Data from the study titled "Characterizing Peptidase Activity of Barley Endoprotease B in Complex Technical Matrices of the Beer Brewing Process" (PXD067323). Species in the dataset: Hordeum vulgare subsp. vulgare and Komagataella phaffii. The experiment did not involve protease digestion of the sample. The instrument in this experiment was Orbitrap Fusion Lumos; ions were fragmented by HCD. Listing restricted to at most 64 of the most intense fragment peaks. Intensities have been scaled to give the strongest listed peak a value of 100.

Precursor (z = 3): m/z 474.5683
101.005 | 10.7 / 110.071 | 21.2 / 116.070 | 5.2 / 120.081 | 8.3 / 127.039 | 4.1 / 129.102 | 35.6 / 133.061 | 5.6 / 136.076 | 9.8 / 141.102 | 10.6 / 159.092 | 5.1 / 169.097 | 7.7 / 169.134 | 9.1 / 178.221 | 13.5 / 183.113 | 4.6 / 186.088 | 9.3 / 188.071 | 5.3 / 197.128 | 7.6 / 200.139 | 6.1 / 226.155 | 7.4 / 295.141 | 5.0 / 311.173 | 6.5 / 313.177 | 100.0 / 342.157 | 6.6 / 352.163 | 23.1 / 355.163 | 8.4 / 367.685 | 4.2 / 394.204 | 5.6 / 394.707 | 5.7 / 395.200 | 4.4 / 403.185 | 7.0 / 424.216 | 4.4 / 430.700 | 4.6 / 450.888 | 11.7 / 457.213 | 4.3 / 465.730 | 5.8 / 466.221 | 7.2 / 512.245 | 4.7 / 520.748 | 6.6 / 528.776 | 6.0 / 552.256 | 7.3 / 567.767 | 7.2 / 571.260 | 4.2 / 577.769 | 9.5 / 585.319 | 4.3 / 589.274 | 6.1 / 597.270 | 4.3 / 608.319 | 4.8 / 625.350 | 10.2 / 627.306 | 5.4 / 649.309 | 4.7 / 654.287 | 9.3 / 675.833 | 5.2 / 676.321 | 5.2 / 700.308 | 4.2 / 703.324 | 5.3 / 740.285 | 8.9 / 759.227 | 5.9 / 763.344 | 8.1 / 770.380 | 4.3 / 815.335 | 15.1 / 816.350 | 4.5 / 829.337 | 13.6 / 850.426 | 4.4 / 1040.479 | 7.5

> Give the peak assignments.
342.157 -> y2+; 571.260 -> y4+; 700.308 -> y5+; 815.335 -> y6+; 1040.479 -> y8+; 520.748 -> y8++; 577.769 -> y9++; 627.306 -> y10++; 675.833 -> y11++; 450.888 -> y11+++; 169.097 -> b2+; 141.102 -> a2+; 110.071 -> imm. H; 159.092 -> imm. W

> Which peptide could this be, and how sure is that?
1. APVNPKDETQHW (confidence 99%)